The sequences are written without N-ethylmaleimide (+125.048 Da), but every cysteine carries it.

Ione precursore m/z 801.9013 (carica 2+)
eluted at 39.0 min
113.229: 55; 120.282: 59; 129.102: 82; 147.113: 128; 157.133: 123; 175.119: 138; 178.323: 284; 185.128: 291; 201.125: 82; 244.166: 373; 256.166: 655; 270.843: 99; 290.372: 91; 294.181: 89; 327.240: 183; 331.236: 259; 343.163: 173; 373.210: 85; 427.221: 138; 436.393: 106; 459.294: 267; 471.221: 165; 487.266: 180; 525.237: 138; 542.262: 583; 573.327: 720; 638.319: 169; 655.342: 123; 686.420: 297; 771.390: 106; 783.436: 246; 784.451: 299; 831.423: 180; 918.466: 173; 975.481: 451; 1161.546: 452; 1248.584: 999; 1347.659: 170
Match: IAAVSGEGSGGGGIEDVK 0.90
Modifications: none
Elemental formula: C66H111N19O27
Precursor error: -1.0 ppm
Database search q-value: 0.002
Neutral mass: 1601.788 Da
Marked peaks: y14 1248.584, b3 256.166, y13 1161.546, y11 975.481, b2 185.128, y9 831.423, y10 918.466, y15 1347.659, y1 147.113, a2 157.133, y1-H2O 129.102

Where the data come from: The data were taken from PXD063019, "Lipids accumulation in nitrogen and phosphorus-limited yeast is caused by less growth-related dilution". Species listed for the study: Yarrowia lipolytica and Rhodotorula toruloides. Conditions of this sample: strain: IFO0880; material: cells; method: label-free data-dependent acquisition, Orbitrap Fusion Lumos. The peptides result from digestion with trypsin. Fragmentation technique: HCD.